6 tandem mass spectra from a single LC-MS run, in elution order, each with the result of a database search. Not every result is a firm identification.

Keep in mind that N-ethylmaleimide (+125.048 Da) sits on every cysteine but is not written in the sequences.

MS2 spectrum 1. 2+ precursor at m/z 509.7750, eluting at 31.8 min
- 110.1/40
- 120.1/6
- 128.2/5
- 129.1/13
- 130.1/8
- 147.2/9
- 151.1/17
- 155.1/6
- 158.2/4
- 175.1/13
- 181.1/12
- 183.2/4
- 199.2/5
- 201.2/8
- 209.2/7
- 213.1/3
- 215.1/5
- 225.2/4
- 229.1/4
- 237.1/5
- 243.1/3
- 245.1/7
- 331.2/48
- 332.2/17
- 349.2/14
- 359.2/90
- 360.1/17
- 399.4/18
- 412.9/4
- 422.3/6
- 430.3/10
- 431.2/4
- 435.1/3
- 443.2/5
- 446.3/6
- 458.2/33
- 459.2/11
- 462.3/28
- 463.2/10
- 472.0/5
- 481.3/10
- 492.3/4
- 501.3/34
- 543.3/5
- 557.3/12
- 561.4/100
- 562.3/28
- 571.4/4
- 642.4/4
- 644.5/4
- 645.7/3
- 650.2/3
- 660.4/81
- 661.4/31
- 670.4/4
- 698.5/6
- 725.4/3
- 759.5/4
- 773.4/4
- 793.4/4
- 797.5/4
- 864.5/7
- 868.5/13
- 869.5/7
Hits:
1. NFNGKVSPR (confidence 30%)
Neutral mass: 1017.535 Da
Ions assigned: immonium F 120.1; y1 175.1; b2-17 245.1; y3 359.2; y3 iso1 360.1; y4 458.2; y4 iso1 459.2; b5-18 543.3; b5 561.4; b5 iso1 562.3; b6 660.4; b6 iso1 661.4

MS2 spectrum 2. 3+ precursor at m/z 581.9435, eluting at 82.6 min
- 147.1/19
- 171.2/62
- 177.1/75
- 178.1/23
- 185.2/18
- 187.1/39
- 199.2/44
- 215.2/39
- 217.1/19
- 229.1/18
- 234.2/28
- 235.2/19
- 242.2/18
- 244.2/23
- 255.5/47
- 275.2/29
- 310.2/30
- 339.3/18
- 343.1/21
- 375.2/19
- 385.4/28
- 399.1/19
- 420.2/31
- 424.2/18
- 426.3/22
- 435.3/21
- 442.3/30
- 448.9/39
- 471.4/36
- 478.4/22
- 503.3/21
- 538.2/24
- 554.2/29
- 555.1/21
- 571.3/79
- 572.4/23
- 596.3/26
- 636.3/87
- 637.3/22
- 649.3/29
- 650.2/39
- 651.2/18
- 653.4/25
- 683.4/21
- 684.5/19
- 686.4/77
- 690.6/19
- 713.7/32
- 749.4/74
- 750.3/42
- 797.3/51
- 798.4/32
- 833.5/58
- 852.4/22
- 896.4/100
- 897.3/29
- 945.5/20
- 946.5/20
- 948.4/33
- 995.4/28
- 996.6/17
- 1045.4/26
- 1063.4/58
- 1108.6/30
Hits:
1. CHHFFVVLSEADSK (confidence 99%)
Mass error: +0.0 ppm | Neutral mass: 1742.809 Da
Ions assigned: y1 147.1; y2-17 217.1; y2 234.2; y5(2+) 275.2; y7(2+) 375.2; y4 420.2; b10(3+) 442.3; b6(2+) 448.9; b3 503.3; y6 636.3; y6 iso1 637.3; b4 650.2; b4 iso1 651.2; y7 749.4; y7 iso1 750.3; b5 797.3; b5 iso1 798.4; b6 896.4; b6 iso1 897.3; b7 995.4; b7 iso1 996.6; b8 1108.6

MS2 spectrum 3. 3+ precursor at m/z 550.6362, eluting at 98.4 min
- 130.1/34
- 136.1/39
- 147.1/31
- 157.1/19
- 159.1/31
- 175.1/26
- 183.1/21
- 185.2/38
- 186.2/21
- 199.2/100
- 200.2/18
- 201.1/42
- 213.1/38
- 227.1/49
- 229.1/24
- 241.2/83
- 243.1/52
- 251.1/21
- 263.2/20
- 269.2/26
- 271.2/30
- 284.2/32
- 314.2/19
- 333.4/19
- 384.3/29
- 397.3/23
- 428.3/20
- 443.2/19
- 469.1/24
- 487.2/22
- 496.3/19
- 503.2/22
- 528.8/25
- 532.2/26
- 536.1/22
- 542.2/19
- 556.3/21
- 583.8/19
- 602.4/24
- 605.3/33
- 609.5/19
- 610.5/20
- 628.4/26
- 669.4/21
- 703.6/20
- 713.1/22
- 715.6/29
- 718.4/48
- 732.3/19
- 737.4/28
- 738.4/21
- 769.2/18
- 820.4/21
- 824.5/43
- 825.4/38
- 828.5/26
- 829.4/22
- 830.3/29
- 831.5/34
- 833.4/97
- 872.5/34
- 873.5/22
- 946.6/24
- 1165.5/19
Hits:
1. LIEECISQIVLHK (confidence 99%)
Mass error: +0.6 ppm | Neutral mass: 1648.887 Da
Ions assigned: y1 147.1; a2 or y3(2+) 199.2; b2 227.1; y2 284.2; y3 397.3; y4 496.3; b5 713.1; y6 737.4; y12(2+) 769.2; y7 824.5; y9 1165.5

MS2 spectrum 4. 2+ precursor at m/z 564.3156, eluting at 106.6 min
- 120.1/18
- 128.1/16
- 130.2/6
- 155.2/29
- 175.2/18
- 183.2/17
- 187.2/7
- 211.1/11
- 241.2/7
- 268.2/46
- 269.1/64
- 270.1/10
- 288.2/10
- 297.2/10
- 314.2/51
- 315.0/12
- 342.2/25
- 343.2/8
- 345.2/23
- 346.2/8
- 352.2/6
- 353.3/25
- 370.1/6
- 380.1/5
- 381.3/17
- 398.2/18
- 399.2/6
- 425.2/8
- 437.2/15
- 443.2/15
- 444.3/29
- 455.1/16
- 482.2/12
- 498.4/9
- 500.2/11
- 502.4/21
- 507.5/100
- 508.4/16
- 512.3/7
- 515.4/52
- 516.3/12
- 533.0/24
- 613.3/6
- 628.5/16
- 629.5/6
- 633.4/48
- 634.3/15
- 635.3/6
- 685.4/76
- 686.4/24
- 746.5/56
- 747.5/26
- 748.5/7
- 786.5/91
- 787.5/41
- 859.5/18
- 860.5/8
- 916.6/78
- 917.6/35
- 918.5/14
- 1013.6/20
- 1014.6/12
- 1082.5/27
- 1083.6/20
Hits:
1. CLTGLAVGLR (confidence 99%)
Mass error: -0.2 ppm | Neutral mass: 1126.617 Da
Ions assigned: y1 175.2; y2 288.2; a2 314.2; b2 342.2; y3 345.2; b3-18 425.2; b3 443.2; y4 444.3; b4-18 482.2; b4 500.2; y5 515.4; y5 iso1 516.3; b5 613.3; y6 628.5; y6 iso1 629.5; y7 685.4; y7 iso1 686.4; y8 786.5; y8 iso1 787.5

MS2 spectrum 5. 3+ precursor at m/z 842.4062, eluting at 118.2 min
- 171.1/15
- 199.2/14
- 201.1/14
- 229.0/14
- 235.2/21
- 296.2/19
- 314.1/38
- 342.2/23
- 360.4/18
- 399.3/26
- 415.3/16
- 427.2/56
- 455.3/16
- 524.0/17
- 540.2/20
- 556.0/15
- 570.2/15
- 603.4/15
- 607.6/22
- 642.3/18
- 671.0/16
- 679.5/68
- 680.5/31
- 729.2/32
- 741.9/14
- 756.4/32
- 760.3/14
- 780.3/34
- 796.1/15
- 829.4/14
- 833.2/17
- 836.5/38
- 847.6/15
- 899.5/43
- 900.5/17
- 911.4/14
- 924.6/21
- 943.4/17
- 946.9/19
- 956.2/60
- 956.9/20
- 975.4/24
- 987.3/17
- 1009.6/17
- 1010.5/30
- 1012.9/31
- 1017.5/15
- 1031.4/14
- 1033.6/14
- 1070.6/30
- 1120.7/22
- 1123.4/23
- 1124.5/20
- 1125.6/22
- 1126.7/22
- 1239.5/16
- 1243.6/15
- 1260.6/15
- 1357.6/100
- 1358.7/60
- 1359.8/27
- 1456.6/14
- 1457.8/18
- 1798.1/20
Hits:
1. STPTDLILCVPHLYSCLEDR (confidence 99%)
Mass error: -0.4 ppm | Neutral mass: 2524.197 Da
Ions assigned: b2-18 171.1; y10(2+) 679.5; y11(2+) 729.2; y5 760.3; y6-18 829.4; prec-18(3+) 836.5; y6 847.6; y13(2+) 899.5; y14(2+) 956.2; y7 1010.5; y15(2+) 1012.9; y17(2+) 1120.7; y8 1123.4; y8 iso1 1124.5; y9-17 1243.6; y9 1260.6; y10 1357.6; y10 iso1 1358.7; y11 1456.6; y13 1798.1

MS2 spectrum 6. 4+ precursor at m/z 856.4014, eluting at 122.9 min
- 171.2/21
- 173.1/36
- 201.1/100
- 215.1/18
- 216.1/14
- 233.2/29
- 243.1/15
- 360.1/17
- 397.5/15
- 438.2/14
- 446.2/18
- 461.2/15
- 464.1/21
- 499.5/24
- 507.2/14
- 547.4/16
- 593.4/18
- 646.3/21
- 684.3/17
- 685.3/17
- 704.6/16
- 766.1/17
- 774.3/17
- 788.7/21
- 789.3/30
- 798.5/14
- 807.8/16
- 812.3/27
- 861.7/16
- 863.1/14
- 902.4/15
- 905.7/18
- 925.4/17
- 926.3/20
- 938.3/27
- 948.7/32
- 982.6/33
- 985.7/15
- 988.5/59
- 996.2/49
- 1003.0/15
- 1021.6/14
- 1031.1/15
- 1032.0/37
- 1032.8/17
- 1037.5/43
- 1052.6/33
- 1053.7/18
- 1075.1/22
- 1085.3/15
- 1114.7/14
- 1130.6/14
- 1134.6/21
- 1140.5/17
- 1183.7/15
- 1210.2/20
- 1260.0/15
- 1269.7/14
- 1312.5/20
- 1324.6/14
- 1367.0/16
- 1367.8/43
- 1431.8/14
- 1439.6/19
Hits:
1. AELFTQSCADLDKWLHGLESQIQSDDYGK (confidence 99%)
Mass error: -0.2 ppm | Neutral mass: 3421.576 Da
Ions assigned: a2 173.1; b2 201.1; b4 461.2; y4-18 464.1; y6 684.3; b13(2+) 774.3; y14(2+) 789.3; y7 812.3; y8 925.4; y16(2+) 938.3; y25(3+) or b8-17 988.5; y17(2+) 1003.0; y26(3+) 1037.5; y27(3+) 1075.1; y10 1140.5; y11 1269.7; y23(2+) 1367.0; y13 1439.6

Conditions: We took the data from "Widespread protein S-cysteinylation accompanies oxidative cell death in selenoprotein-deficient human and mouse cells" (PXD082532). The study's record names Homo sapiens and Mus musculus. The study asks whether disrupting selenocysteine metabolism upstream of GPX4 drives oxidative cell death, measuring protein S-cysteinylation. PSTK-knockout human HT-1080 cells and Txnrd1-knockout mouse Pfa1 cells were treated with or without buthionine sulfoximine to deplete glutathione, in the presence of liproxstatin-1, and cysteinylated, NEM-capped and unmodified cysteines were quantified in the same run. In situ TCA precipitation, lysis with NEM thiol blocking, acetone re-precipitation, in-gel trypsin digestion; C18 nanoLC 130-min gradient, Orbitrap Fusion Lumos with FAIMS (-40/-55/-70 V), DDA with HCD and ion-trap MS2. Sample conditions: extract: in-gel tryptic digest. The protein sample was treated with trypsin for digestion. The instrument was Orbitrap Fusion Lumos, and the fragmentation method was HCD. Fragment masses are of low resolution, good to about 0.5 m/z.